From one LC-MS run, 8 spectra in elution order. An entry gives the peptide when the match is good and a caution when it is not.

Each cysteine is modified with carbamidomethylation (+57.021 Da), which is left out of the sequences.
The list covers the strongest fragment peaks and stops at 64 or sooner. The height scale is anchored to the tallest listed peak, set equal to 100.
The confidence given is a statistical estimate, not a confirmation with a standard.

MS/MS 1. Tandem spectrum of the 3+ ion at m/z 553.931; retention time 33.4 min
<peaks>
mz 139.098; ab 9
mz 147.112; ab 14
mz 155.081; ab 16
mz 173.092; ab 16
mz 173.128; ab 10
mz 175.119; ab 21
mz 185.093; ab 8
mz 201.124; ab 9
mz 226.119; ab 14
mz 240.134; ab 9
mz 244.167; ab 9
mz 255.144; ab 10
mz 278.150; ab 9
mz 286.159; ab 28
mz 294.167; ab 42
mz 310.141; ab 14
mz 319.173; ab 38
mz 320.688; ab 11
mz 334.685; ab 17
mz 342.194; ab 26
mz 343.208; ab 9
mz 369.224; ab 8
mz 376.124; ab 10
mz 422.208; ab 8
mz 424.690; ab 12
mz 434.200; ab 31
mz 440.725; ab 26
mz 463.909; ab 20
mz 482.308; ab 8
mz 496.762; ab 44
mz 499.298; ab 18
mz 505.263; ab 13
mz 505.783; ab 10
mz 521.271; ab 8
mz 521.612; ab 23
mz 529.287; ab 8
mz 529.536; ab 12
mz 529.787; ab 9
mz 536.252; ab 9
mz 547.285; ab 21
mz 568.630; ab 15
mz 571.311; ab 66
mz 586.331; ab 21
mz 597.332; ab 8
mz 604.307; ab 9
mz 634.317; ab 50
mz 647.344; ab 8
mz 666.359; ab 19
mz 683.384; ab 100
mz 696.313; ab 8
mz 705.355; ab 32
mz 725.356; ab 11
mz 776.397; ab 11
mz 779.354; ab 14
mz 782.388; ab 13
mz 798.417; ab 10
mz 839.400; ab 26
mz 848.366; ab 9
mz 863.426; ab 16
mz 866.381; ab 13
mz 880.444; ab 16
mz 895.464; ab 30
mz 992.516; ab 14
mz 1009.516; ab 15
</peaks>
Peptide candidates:
- SRTAS[Phospho]LTSAASIDGSR - low
- S[Phospho]RTASLTSAASIDGSR - low
- SRT[Phospho]ASLTSAASIDGSR - very low
Precursor neutral mass: 1658.771 Da
Peak identities for the first candidate:
175.119 y1
319.173 y3
434.200 y4
521.271 p-H3PO4^3+
547.285 y5
634.317 y6
696.313 b6
705.355 y7
776.397 y8
779.354 b7-H2O
863.426 y9
866.381 b8-H2O

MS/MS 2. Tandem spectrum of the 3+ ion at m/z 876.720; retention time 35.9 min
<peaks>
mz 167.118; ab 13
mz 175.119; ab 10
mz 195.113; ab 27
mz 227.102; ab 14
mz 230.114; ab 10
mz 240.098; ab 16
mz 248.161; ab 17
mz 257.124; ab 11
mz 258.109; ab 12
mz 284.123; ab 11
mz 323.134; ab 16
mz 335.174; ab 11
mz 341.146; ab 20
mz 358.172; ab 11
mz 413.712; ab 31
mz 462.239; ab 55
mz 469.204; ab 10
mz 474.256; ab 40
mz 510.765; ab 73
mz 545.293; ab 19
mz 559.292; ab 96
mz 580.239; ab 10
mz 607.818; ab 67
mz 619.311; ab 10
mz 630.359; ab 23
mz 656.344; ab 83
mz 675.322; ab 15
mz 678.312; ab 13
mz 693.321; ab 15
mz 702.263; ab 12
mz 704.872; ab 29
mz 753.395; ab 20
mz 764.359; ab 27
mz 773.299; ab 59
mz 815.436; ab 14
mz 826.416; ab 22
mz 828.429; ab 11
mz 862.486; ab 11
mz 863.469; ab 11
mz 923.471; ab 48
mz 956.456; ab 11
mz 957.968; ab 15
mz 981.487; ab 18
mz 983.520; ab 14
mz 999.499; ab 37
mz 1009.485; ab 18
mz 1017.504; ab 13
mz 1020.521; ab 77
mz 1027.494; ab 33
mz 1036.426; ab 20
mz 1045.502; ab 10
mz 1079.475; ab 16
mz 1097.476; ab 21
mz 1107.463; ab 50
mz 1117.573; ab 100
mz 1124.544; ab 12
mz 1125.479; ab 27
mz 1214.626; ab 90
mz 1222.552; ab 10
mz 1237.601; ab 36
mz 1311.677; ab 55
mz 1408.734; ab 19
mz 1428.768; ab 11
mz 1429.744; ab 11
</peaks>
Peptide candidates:
- ETQQEPGEES[Phospho]PVPSEEHLAPETK - low
Precursor neutral mass: 2627.138 Da
Peak identities:
248.161 y2
341.146 b3-H2O
469.204 b4-H2O
474.256 y4
545.293 y5
619.311 y11^2+
1237.601 y11

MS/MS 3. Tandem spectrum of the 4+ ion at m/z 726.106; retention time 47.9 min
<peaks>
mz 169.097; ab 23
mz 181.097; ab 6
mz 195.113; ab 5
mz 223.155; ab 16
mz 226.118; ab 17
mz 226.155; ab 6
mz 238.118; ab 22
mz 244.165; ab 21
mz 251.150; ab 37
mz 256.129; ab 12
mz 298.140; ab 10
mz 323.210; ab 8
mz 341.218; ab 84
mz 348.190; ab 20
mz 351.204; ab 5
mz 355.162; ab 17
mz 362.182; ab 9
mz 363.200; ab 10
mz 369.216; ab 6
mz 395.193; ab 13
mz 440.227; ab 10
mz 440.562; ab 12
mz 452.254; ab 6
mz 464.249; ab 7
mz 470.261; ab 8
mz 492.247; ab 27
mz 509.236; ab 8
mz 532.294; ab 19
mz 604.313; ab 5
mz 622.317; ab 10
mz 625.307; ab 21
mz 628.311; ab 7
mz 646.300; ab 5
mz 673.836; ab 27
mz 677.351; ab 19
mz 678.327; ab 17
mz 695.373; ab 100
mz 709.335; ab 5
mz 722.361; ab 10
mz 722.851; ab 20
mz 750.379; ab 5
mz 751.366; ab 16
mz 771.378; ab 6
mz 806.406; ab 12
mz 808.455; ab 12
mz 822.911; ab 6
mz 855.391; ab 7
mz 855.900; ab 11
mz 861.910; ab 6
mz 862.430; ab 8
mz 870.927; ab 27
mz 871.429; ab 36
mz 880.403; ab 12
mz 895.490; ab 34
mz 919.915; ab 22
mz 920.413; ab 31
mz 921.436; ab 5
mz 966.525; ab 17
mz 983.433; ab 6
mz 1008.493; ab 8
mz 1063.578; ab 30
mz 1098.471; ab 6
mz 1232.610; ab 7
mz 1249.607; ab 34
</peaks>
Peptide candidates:
- HLEELEEKSAT[Phospho]PPPAEPASLPQEPPK - medium
- HLEELEEKS[Phospho]ATPPPAEPASLPQEPPK - very low
Precursor neutral mass: 2900.395 Da
Peak identities for the first candidate:
169.097 internal PA
195.113 internal PP
223.155 a2
226.118 internal PQ
226.155 y2-H2O
238.118 internal PAS-H2O
244.165 y2
251.150 b2
256.129 internal PAS
298.140 internal PAE
323.210 y3-H2O
341.218 y3
348.190 y6^2+
355.162 internal PQE
362.182 b3-H2O
369.216 internal PASL
395.193 internal PPAE
452.254 y4-H2O
470.261 y4
492.247 internal PPPAE
509.236 b4
532.294 y10^2+
604.313 b5-H2O
622.317 b5
625.307 b11-H3PO4^2+
673.836 b12-H3PO4^2+
695.373 y6
722.361 b13-H3PO4^2+
751.366 b6
806.406 b15-H3PO4^2+
808.455 y7
855.391 b15^2+
855.900 b15^2+ isotope
870.927 b16-H3PO4^2+
871.429 b16-H3PO4^2+ isotope
880.403 b7
895.490 y8
919.915 b16^2+
920.413 b16^2+ isotope
966.525 y9
1008.493 b8
1063.578 y10
1249.607 b11-H3PO4

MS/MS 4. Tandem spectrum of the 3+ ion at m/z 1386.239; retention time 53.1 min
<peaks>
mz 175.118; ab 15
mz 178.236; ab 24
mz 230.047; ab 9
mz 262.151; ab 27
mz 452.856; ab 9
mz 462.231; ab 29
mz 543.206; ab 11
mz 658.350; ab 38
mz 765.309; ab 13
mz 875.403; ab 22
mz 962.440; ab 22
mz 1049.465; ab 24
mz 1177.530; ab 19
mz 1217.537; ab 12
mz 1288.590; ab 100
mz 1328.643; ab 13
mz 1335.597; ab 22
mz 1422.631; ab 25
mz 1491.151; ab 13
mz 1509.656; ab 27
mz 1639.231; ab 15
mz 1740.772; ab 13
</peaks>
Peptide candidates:
- TSSSSEWPSEPS[Phospho]KGNSLDSDECSLSSGTQSSGCPVAESR - very low
- TSSSSEWPSEPSKGNS[Phospho]LDSDECSLSSGTQSSGCPVAESR - very low
- TSSSSEWPSEPSKGNSLDS[Phospho]DECSLSSGTQSSGCPVAESR - very low
- TSSSSEWPSEPSKGNSLDSDECS[Phospho]LSSGTQSSGCPVAESR - very low
Precursor neutral mass: 4155.695 Da
Peak identities for the first candidate:
175.118 y1
262.151 y2
462.231 y4
658.350 y6
765.309 b7
875.403 y8
962.440 y9
1049.465 y10
1177.530 y11
1335.597 y13
1422.631 y14
1491.151 y29-H3PO4^2+
1509.656 y15
1740.772 y33-H3PO4^2+

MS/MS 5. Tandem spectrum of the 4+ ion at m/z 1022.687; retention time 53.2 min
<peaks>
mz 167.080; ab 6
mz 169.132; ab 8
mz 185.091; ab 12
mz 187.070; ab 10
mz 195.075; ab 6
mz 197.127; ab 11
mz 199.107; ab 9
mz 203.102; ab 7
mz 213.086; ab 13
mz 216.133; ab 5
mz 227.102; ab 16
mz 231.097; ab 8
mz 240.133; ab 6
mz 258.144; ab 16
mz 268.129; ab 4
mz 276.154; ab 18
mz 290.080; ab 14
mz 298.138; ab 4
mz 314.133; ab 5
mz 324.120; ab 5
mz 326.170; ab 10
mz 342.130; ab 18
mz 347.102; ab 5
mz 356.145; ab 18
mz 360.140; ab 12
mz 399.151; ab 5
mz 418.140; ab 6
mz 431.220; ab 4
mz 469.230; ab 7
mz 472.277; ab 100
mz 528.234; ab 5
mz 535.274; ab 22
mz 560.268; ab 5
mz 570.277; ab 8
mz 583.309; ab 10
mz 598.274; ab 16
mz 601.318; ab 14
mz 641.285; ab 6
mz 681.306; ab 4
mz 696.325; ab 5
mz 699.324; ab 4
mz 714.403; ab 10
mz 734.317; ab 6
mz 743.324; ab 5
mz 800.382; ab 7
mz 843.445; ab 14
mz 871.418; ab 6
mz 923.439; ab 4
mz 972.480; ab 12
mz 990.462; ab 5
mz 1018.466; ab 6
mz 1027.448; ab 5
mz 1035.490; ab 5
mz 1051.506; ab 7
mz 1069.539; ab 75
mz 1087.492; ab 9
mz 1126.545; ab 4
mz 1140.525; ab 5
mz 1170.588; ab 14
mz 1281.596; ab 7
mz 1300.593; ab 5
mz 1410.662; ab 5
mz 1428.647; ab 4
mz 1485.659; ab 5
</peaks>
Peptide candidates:
- ETEVSKGSAES[Phospho]PDEGITTTEGEGECEQTPEELEPVEK - medium
Precursor neutral mass: 4086.719 Da
Peak identities:
169.132 internal PV-CO
187.070 internal EG
197.127 internal PV
199.107 internal TP
203.102 a2
213.086 b2-H2O
216.133 internal SK
227.102 internal PE
231.097 b2
258.144 y2-H2O
276.154 y2
290.080 internal EC
326.170 internal EPV
342.130 b3-H2O
347.102 internal GEC
356.145 internal PEE
360.140 b3
399.151 internal PDEG
418.140 internal CEQ
469.230 internal PEEL
472.277 y4
528.234 b5-H2O
535.274 y9^2+
583.309 y5-H2O
598.274 internal PEELE
601.318 y5
714.403 y6
743.324 b15-H3PO4^2+
800.382 b8-H2O
843.445 y7
871.418 b9-H2O
972.480 y8
1018.466 b10
1069.539 y9
1087.492 b11-H3PO4
1170.588 y10
1410.662 y12-NH3

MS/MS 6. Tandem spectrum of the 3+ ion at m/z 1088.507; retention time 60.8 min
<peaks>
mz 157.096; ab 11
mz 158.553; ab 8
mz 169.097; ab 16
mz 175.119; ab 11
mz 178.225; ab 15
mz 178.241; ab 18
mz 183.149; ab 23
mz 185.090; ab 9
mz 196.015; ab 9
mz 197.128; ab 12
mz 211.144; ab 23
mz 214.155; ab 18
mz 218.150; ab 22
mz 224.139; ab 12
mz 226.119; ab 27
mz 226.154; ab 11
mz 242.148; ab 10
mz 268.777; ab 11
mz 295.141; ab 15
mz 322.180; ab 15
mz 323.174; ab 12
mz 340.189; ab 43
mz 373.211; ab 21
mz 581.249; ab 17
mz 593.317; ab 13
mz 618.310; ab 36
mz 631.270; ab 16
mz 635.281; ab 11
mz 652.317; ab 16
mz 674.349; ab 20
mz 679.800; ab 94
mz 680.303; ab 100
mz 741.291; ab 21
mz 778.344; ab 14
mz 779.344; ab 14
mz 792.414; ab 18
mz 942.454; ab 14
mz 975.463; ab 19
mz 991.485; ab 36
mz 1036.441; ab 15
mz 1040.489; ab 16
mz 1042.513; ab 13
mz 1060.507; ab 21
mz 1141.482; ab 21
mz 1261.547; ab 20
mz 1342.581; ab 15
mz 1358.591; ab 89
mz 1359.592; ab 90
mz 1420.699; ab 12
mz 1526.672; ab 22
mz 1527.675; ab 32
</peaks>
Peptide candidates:
- QLPLEPGNPTGQIS[Phospho]PQPAPPQEECPSSEAK - medium
- QLPLEPGNPT[Phospho]GQISPQPAPPQEECPSSEAK - very low
Precursor neutral mass: 3262.499 Da
Peak identities for the first candidate:
214.155 a2
218.150 y2
224.139 b2-H2O
242.148 b2
322.180 b3-NH3
323.174 internal PQP
340.189 internal PLE
618.310 y6
631.270 y11^2+
679.800 y12^2+
680.303 y12^2+ isotope
741.291 internal PPQEEC
778.344 y7
1036.441 y9
1261.547 y11
1358.591 y12
1359.592 y12 isotope
1526.672 y14
1527.675 y14 isotope

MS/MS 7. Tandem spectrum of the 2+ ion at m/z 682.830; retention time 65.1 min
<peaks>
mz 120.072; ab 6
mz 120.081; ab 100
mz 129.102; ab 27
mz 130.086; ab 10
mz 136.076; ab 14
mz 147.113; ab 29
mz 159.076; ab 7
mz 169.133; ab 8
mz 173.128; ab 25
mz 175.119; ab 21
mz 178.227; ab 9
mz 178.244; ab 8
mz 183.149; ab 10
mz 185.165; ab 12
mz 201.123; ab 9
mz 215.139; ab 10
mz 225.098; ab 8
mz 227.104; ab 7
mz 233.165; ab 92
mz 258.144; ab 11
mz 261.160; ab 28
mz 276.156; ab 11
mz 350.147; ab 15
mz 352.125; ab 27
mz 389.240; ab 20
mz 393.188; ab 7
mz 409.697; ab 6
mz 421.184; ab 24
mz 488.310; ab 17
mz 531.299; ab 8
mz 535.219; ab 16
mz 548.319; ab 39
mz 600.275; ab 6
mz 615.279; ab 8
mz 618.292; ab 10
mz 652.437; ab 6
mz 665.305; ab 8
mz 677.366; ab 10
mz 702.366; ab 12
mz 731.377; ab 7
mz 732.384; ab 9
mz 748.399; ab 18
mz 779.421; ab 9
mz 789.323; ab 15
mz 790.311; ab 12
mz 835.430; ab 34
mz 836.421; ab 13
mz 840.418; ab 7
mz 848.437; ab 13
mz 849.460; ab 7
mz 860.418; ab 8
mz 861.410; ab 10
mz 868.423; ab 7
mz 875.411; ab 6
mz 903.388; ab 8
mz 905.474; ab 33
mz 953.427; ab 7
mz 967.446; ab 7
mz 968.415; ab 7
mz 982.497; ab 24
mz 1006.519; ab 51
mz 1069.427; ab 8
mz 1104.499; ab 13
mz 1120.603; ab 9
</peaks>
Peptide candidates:
- FLTGS[Phospho]YQVLEK - fairly high
- FLT[Phospho]GSYQVLEK - very low
PTMs: phosphorylation on S5
Molecular formula: C60H94N13O21P
Bond coverage: 5 of 10
Precursor neutral mass: 1363.645 Da
Peak identities for the first candidate:
120.081 F immonium
129.102 y1-H2O
130.086 y1-NH3
136.076 Y immonium
147.113 y1
159.076 internal TG
215.139 internal LT
233.165 a2
258.144 y2-H2O
261.160 b2
276.156 y2
389.240 y3
488.310 y4
905.474 y8-H3PO4
1006.519 y9-H3PO4
1104.499 y9

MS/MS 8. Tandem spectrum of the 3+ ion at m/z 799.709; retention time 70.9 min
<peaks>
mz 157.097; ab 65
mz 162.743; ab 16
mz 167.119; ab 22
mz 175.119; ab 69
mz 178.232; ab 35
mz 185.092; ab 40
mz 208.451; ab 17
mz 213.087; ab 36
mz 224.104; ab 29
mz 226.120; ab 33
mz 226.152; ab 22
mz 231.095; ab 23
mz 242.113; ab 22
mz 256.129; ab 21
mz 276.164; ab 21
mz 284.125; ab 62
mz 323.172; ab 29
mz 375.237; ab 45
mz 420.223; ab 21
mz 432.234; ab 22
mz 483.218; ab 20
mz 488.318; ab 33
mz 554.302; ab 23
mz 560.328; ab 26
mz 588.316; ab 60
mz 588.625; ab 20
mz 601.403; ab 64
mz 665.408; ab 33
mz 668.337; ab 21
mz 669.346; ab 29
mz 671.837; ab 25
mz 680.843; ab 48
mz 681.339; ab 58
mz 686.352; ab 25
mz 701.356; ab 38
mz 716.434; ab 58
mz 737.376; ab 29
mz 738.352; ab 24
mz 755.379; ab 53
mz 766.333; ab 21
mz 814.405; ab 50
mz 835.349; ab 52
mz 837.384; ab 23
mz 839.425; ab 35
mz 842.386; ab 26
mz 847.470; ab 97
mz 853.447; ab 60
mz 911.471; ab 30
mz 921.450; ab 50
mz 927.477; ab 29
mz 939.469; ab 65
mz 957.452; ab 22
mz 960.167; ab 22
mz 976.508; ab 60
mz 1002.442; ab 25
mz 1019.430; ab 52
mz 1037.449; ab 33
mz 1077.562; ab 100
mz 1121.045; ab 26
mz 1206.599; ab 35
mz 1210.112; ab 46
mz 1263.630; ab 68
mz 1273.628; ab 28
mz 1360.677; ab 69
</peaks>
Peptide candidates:
- SRQS[Phospho]LNSPSPGETEMDLLVTR - low
- S[Phospho]RQSLNSPSPGETEMDLLVTR - very low
- SRQSLNS[Phospho]PSPGETEMDLLVTR - very low
Precursor neutral mass: 2396.105 Da
Peak identities for the first candidate:
157.097 internal SP-CO
175.119 y1
185.092 internal SP
213.087 internal ET-H2O
224.104 internal SPG-H2O
231.095 internal ET
242.113 internal SPG
276.164 y2
284.125 internal PGE
375.237 y3
488.318 y4
554.302 b5-H3PO4
601.403 y5
668.337 b6-H3PO4
671.837 y12-H2O^2+
680.843 y12^2+
681.339 y12^2+ isotope
716.434 y6
755.379 b7-H3PO4
766.333 b6
835.349 b7-H2O
847.470 y7
921.450 y17-NH3^2+
939.469 b9-H3PO4
976.508 y8
1019.430 b9-H2O
1037.449 b9
1077.562 y9
1206.599 y10
1263.630 y11
1360.677 y12

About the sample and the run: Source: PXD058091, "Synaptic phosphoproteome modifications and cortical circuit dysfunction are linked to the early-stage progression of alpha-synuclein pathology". The biological material was derived from Mus musculus. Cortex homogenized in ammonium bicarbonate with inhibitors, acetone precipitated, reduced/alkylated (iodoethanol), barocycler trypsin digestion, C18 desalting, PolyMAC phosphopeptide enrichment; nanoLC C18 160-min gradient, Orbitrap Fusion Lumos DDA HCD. Experimental condition: strain: C57; material: sensorimotor cortex homogenate; treatment: monomeric alpha-synuclein (control); time: 3 months post-injection; extract: phosphopeptide enrichment (PolyMAC). Proteins were subjected to digestion with trypsin. How were the spectra acquired? On Orbitrap Fusion Lumos, using HCD.